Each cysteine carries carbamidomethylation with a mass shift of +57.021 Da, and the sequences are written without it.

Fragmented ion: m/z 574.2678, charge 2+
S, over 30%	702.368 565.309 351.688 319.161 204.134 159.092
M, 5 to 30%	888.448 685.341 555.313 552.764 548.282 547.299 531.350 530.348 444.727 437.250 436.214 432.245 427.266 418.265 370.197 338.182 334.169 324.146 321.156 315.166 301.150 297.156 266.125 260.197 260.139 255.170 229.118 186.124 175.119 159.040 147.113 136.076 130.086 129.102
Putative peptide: [Carbamyl]-DTWHQVYR
Confidence in the match: 0.99
PTMs: carbamylation on the N-terminus; Molecular formula: C51H70N16O15; Calculated monoisotopic mass: 1146.5207 Da; Bonds covered: 7 of 7; Source protein: Dynamin-like GTPase OPA1, mitochondrial (OPA1, O60313); Location: 835-842; Measured neutral mass: 1146.521 Da; Order taken from the database: none
Assigned peaks: 136.08 (Y immonium), 159.04 (b1), 159.09 (W immonium), 175.12 (y1), 266.13 (HQ internal), 321.16 (y2-NH3), 324.15 (WH internal), 338.18 (y2), 351.69 (y5^2), 436.21 (y6-NH3^2), 437.25 (y3), 444.73 (y6^2), 547.30 (y4-H2O), 548.28 (y4-NH3), 565.31 (y4), 685.34 (y5-NH3), 702.37 (y5), 888.45 (y6)

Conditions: Organism of origin: Homo sapiens. Sample conditions: clinical group: histologically normal; time: adult; material: CD4+ T cells; extract: basic reversed-phase peptide fractionation; method: basic reversed-phase fractionation, LTQ Orbitrap Elite; fraction: 15. The proteins underwent trypsin digestion. The data were collected using HCD fragmentation.